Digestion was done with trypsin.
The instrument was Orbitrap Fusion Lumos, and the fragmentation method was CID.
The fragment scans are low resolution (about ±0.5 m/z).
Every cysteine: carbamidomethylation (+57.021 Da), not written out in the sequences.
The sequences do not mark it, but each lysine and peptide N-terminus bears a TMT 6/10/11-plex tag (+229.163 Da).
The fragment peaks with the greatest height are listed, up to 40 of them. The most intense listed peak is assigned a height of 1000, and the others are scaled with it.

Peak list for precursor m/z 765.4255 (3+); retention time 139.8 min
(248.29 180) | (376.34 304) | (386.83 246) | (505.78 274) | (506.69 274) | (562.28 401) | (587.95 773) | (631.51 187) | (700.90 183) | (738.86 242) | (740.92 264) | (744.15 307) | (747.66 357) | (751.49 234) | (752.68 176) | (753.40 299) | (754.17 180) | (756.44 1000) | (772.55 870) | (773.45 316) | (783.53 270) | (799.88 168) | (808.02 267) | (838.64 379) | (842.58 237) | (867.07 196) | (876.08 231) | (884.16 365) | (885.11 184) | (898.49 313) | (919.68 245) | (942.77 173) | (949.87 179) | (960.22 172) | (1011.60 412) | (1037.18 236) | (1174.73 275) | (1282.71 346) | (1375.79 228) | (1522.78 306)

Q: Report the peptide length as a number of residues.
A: Its length is 16 residues.

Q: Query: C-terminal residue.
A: K, lysine.

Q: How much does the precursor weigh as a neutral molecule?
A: 2293.255 Da. Working: subtract the proton mass 1.00728 from the m/z, then multiply by 3.

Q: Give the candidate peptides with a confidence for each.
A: TPEIIDLYSNFPIGEK, 99%

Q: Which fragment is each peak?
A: y11++ = 756.44; y5 = 772.55; b8++ = 587.95; b7 = 1011.60; y3 = 562.28; y11-H2O++ = 747.66; y5 M+1 = 773.45; b6 = 898.49; b11 = 1522.78; y1 = 376.34; b8 = 1174.73; b5 = 783.53; y5++ = 386.83; y6 = 919.68; b10 = 1375.79; b13++ = 867.07; b9++ = 631.51; b15++ = 960.22

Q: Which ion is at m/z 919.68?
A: m/z 919.68 is labelled y6, which refers to the last 6 residues (FPIGEK), charge 1+.

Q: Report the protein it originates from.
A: Cyclin-G-associated kinase (GAK, O14976), residues 228 to 243.